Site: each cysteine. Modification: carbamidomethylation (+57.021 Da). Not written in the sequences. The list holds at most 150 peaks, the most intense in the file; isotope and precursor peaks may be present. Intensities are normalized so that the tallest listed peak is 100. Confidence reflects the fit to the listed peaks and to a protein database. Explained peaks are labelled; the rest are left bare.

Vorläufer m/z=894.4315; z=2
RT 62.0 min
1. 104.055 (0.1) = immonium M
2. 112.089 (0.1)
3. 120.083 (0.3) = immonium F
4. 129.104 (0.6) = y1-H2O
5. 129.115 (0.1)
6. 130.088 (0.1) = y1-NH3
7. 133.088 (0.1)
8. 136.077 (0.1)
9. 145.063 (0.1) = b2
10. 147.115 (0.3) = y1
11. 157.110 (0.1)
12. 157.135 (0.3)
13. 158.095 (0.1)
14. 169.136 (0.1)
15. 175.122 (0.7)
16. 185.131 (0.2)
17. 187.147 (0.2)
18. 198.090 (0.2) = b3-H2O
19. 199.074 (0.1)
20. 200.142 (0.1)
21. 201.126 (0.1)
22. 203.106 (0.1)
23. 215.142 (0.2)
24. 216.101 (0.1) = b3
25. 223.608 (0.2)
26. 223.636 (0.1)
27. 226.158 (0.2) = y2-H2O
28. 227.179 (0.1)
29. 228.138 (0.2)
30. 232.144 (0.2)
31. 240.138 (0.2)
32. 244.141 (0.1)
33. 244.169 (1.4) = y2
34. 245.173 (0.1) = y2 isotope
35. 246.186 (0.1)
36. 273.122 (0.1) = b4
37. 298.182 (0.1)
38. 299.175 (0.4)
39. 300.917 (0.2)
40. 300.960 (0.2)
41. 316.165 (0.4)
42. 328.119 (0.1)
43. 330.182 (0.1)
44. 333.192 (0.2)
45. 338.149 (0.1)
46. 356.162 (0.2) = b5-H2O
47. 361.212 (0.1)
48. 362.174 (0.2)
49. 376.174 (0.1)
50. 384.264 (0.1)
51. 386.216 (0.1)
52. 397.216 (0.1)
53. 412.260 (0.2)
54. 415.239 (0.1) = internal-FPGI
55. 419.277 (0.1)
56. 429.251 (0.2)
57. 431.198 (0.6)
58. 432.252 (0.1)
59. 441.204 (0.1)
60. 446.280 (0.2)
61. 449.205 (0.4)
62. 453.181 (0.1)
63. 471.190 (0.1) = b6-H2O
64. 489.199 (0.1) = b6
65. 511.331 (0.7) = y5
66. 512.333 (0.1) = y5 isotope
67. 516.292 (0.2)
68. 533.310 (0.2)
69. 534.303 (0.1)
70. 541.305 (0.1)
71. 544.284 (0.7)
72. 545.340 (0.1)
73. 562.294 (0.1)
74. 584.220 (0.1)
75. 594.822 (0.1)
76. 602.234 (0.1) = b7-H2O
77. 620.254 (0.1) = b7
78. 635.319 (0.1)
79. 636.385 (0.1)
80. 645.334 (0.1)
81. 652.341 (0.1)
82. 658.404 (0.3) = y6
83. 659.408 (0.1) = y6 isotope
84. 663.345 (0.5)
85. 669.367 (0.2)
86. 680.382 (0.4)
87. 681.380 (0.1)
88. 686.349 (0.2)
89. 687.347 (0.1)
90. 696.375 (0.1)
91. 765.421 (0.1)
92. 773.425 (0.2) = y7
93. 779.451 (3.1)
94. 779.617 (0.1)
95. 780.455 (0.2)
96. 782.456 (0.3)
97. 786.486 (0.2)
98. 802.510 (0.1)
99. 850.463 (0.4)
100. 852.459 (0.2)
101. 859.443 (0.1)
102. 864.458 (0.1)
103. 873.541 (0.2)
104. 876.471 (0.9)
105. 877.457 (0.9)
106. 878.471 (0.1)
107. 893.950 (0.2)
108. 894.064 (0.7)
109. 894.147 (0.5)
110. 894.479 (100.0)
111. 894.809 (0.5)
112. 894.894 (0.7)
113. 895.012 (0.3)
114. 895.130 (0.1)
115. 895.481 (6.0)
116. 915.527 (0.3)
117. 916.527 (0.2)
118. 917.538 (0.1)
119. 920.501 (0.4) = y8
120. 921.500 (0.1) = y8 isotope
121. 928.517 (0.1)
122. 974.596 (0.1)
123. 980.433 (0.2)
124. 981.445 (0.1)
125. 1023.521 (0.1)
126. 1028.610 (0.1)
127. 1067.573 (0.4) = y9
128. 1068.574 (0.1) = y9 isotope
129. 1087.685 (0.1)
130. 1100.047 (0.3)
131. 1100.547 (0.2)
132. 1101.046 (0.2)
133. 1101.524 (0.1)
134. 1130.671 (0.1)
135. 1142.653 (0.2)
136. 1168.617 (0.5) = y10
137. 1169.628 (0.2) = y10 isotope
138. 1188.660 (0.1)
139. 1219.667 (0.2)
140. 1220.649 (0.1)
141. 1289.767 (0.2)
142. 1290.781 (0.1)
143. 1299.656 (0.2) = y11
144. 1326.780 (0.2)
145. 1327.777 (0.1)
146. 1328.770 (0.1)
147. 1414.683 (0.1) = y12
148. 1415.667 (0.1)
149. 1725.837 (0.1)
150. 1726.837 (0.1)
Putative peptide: GSAGTDMTFFDFPGIPK
Estimated confidence: 99%
Modifications: none | Formula: C82H118N18O25S | Share of listed intensity explained: 5% | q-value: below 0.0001 | Neutral mass: 1786.848 Da | Stretches of unproven order: G1-S2, P13-I15

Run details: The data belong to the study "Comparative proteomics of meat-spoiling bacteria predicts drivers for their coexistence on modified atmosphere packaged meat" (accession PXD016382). Experimental condition: material: bacterial cells; medium: meat simulation medium; time: exponential growth phase. Protein cleavage by trypsin. Run on Q Exactive HF-X, fragmented with HCD.